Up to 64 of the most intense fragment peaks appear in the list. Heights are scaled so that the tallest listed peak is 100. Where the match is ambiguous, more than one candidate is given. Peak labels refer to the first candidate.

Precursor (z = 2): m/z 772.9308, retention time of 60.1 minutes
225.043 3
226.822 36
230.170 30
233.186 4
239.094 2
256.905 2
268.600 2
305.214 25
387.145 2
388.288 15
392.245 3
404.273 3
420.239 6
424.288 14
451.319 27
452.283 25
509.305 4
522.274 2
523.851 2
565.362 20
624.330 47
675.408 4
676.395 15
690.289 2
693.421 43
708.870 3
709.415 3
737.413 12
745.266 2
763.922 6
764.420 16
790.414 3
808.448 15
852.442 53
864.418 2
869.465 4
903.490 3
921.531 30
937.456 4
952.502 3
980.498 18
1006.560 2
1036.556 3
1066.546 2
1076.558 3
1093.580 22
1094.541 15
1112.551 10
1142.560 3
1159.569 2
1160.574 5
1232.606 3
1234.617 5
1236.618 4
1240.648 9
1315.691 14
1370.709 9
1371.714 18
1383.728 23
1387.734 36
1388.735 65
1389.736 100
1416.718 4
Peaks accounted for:
y1 451.319
y2 565.362
y3 693.421
y4 808.448
y5 921.531
y6 1036.556
y7 1093.580
b1 452.283
b2 509.305
b3 624.330
b4 737.413
b5 852.442
b6 980.498
b7 1094.541
y3-H2O 675.408
y3-NH3 676.395
y7-NH3 1076.558
a1 424.288
a4 709.415
a6 952.502
a7 1066.546
prec-H2O^2 763.922
prec-NH3^2 764.420
whole tag 305.214
Proposed peptide: [TMTpro]-FGDLDQNK[TMTpro]
How sure: 99%
Next best: none in contention
Molecular formula: C56[13C]14H111N13[15N]4O21; Cleavages seen: 7 of 7; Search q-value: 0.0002; Neutral mass: 1543.847 Da; Order not shown by the fragments: none

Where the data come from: Digestion protease: trypsin. Instrument | Orbitrap Fusion Lumos.